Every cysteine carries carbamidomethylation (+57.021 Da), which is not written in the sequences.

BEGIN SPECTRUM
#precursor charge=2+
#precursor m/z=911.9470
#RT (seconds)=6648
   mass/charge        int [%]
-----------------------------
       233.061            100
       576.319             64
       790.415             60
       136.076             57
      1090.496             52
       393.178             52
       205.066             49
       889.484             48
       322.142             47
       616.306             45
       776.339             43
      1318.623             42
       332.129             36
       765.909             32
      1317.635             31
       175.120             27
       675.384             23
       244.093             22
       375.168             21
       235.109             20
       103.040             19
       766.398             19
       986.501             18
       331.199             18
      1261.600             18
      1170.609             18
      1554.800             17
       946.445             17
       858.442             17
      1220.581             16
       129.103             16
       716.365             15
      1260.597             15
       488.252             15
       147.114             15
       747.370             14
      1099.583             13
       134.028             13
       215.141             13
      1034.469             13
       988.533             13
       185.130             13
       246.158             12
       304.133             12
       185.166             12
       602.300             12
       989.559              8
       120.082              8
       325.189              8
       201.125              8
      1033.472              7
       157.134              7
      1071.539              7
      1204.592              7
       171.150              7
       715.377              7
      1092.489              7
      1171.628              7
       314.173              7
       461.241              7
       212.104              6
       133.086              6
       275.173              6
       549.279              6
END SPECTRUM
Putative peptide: SAYALGGLGSGICPNRET
Confidence in the match: firm, 99%
Mods: only the fixed ones; Calculated mass: 1821.8679 Da; Mass error: +6.3 ppm; Cleavages seen: 10 of 17; Source protein: Carbamoyl-phosphate synthase [ammonia], mitochondrial (CPS1, P31327); Protein's organism: Homo sapiens; Order not shown by the fragments: S1-Y3, G11-I12, P14-T18
Identified fragments:
- 136.076: Y immonium
- 304.133: b3-H2O
- 322.142: b3
- 375.168: b4-H2O
- 393.178: b4
- 488.252: b5-H2O
- 602.300: y11(2+)
- 616.306: y5
- 715.377: b8-H2O
- 776.339: y6
- 790.415: b9
- 946.445: y8
- 1033.472: y9
- 1090.496: y10
- 1260.597: y12
- 1261.600: y12 M+1
- 1317.635: y13

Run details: The analysed material came from Homo sapiens. Experimental condition: method: Q Exactive, LC-MS/MS. Method used for fragmentation: HCD.